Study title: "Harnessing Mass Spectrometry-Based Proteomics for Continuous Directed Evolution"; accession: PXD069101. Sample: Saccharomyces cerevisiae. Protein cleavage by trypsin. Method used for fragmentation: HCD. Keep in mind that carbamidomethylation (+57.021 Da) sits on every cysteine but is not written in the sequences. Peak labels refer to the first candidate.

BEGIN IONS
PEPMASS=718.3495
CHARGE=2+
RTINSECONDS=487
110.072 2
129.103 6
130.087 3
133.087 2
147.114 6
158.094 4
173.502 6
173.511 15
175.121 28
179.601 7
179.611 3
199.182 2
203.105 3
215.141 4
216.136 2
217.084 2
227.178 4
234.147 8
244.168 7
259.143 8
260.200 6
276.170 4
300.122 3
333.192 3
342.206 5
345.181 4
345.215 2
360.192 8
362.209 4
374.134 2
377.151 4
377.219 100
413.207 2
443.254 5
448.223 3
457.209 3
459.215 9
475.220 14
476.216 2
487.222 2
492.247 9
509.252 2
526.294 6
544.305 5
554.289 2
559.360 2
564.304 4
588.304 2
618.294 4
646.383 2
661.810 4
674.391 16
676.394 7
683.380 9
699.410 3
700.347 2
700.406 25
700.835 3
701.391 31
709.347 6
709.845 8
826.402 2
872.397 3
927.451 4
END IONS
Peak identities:
* 709.85 = precursor-H2O^2+i
* 234.15 = y2
* 129.10 = y1-H2O
* 709.35 = precursor-H2O^2
* 147.11 = y1
* 362.21 = y3
* 927.45 = y8
* 661.81 = y12^2
* 618.29 = y11^2
* 345.18 = y3-NH3
* 564.30 = y5
* 872.40 = b8
* 130.09 = y1-NH3
* 216.14 = y2-H2O
* 826.40 = y7
* 509.25 = b5
* 110.07 = imm(H)
Matches:
1) LSGNHTFDTTQSK (confidence 0.90)
Precursor mass error: +7.3 ppm
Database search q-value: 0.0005
Protein's organism: Saccharomyces cerevisiae
Observed mass: 1434.684 Da